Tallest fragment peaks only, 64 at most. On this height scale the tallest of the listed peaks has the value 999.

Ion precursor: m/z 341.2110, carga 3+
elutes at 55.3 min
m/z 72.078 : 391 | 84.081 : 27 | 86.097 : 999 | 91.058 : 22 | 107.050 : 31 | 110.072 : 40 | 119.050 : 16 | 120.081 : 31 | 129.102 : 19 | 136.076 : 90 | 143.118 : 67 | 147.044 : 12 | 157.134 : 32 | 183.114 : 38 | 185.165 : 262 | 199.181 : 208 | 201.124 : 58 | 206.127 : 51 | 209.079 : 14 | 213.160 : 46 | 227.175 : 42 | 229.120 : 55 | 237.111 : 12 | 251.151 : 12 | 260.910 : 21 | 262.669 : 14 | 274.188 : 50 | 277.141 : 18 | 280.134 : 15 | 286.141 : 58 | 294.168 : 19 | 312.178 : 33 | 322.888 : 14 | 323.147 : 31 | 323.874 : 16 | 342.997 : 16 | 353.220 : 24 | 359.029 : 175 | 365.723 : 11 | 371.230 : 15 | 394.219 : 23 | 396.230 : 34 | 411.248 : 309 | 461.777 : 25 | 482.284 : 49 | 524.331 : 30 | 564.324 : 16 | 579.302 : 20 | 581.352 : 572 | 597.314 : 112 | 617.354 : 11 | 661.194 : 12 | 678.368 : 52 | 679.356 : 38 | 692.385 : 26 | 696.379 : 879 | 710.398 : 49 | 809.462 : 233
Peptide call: VLLDGIHRV
Confidence: 99%
Other contenders: none close
Chemical formula: C46H80N14O12
Theoretical neutral mass: 1020.6080 Da
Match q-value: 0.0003
Protein: von Willebrand factor A domain-containing protein 8 (VWA8, A3KMH1)
Species: Homo sapiens
Measured neutral mass: 1020.611 Da
Order not shown by the fragments: R8-V9
Peaks accounted for:
- 86.097: immonium L/I
- 696.379: y6
- 581.352: y5
- 411.248: y3
- 185.165: a2
- 809.462: y7
- 199.181: int LL-CO
- 286.141: int LDG
- 201.124: int LD-CO
- 229.120: int LD
- 678.368: y6-H2O
- 206.127: y3 2+
- 274.188: y2
- 213.160: b2
- 227.175: int LL
- 110.072: immonium H
- 679.356: y6-NH3
- 396.230: y7-H2O 2+
- 524.331: y4
- 461.777: y8 2+
- 394.219: y3-NH3
- 294.168: int HR
- 564.324: y5-NH3
- 262.669: y4 2+
- 251.151: int IH

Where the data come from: The sample material stems from Homo sapiens. Recorded for this sample: extract: MHC class I immunoprecipitated peptides. The peptides were analyzed without enzymatic digestion. Spectrometer: orbitrap.